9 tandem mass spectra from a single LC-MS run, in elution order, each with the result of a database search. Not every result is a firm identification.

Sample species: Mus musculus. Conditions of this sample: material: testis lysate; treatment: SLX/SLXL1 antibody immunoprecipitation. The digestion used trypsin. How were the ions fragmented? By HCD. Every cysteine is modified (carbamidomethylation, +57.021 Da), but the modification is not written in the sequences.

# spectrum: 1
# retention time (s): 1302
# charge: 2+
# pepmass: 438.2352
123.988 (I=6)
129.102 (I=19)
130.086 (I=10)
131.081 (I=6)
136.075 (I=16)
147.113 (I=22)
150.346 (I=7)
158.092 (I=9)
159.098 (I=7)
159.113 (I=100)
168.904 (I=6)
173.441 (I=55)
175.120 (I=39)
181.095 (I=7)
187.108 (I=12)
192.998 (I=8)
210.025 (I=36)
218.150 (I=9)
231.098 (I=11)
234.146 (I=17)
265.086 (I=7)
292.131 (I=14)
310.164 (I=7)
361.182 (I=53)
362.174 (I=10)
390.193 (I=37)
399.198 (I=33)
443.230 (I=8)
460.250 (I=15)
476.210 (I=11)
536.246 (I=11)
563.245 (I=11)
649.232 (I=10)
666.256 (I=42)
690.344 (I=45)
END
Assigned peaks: no ion series assigned
Proposed peptides: unknown

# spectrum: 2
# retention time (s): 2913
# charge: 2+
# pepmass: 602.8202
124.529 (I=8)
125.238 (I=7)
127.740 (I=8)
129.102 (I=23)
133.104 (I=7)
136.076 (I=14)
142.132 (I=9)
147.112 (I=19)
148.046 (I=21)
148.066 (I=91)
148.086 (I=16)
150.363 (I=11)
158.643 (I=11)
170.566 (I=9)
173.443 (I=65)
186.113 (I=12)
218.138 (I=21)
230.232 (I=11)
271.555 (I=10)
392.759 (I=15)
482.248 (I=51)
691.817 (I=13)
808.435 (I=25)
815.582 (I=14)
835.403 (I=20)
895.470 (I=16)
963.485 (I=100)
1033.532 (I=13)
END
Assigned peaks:
y1	147.112
y8	963.485
y8 2+	482.248
b8	808.435
b9	895.470
y1-H2O	129.102
imm Y	136.076
Proposed peptides:
- AGLPTRPDSYK, probability 80%
- other, probability 20%

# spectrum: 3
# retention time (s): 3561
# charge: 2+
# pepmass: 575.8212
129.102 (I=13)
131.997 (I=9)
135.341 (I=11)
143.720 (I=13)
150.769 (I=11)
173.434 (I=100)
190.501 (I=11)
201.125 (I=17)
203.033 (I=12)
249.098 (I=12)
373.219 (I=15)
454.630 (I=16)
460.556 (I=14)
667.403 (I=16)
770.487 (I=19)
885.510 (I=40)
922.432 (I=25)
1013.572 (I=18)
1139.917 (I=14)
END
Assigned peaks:
y6	770.487
y7	885.510
y8	1013.572
b2-NH3	249.098
Proposed peptides:
- HQDQLLQIR, probability 90%

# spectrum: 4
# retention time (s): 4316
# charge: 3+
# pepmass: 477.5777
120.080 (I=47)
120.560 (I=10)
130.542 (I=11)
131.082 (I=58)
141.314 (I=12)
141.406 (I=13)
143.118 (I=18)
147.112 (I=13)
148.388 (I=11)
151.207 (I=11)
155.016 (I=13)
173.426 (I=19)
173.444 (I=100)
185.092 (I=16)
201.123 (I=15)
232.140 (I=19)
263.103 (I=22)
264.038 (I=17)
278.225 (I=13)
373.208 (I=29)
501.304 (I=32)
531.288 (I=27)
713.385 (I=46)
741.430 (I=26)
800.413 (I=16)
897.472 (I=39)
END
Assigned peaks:
y1	147.112
y3	373.208
y4	501.304
y6	713.385
y7	800.413
y8	897.472
a2	131.082
int(PS)	185.092
int(FD)	263.103
imm F	120.080
Proposed peptides:
- SAFDLPSPDKPEK, probability 98%

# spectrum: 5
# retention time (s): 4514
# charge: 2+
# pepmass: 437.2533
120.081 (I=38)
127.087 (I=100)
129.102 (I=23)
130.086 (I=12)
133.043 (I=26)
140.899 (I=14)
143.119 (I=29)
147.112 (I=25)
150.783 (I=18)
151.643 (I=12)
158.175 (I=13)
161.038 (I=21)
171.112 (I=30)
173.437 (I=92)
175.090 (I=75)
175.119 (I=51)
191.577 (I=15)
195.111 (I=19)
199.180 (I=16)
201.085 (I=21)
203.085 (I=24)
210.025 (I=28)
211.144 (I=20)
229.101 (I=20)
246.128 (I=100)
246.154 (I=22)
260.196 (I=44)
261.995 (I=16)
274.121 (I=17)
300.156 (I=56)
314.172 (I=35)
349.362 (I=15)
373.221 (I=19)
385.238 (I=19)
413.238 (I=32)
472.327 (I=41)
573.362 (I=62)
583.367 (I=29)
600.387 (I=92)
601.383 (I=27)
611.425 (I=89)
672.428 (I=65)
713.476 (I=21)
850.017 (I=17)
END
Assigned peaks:
y1	175.119
y2	246.154
y4	472.327
y5	600.387
y6	713.476
b2	274.121
y5-NH3	583.367
a1	133.043
a2	246.128
Proposed peptides:
- CLQLLAR, probability 80%
- other, probability 20%

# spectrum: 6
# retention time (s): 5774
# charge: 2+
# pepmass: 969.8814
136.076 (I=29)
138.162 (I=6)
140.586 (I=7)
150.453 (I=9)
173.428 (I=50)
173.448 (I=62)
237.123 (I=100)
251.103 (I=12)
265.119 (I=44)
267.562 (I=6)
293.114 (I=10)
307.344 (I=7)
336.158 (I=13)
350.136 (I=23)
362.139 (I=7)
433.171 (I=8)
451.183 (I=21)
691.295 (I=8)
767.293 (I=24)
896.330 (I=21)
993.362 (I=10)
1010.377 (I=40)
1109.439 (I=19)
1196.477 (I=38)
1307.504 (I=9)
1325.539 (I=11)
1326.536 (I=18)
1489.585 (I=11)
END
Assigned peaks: no ion series assigned
Proposed peptides: unassigned

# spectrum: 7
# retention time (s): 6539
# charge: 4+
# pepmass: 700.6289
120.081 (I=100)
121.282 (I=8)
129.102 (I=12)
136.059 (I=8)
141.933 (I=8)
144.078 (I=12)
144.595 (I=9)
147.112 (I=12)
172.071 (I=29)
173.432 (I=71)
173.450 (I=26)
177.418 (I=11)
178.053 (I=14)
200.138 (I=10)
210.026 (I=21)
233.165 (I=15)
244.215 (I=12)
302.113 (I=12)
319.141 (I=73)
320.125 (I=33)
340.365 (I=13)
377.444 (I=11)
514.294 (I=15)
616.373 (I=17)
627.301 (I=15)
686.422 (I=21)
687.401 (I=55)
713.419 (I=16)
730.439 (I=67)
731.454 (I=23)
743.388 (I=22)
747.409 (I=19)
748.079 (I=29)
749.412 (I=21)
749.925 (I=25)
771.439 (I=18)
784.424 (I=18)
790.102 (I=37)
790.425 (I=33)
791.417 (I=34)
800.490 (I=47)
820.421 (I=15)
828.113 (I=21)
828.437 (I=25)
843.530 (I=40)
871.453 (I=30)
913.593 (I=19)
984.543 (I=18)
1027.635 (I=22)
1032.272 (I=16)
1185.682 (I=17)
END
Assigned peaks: no ion series assigned
Proposed peptides: no reliable match

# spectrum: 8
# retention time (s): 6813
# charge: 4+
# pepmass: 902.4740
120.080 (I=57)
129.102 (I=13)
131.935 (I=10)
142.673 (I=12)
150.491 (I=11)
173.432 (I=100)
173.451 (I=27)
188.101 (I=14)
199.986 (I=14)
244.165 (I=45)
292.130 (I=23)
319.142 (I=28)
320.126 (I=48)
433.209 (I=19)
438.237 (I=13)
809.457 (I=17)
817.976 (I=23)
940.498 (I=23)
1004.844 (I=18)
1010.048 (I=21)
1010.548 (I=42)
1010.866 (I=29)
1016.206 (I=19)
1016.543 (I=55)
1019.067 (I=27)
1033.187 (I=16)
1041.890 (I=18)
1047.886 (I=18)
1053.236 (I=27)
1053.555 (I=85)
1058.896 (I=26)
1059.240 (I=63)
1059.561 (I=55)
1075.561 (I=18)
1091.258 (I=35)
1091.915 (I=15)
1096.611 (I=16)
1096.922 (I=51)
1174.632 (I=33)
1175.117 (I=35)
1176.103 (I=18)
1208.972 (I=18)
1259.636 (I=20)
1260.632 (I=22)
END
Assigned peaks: no ion series assigned
Proposed peptides: unidentified

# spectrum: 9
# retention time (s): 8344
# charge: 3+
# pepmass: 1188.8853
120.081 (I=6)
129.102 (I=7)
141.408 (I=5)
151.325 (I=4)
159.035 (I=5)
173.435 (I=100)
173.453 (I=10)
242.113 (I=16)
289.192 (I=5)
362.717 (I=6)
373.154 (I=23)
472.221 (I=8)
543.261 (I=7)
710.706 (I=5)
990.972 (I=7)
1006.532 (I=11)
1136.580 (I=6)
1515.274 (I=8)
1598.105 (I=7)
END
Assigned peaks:
b2	242.113
b3	373.154
b4	472.221
b5	543.261
Proposed peptides:
- (+42.01)-AQMVAGDQDAGTLWVPSQSESQTESDISTQSLR, probability 60%
- other, probability 40%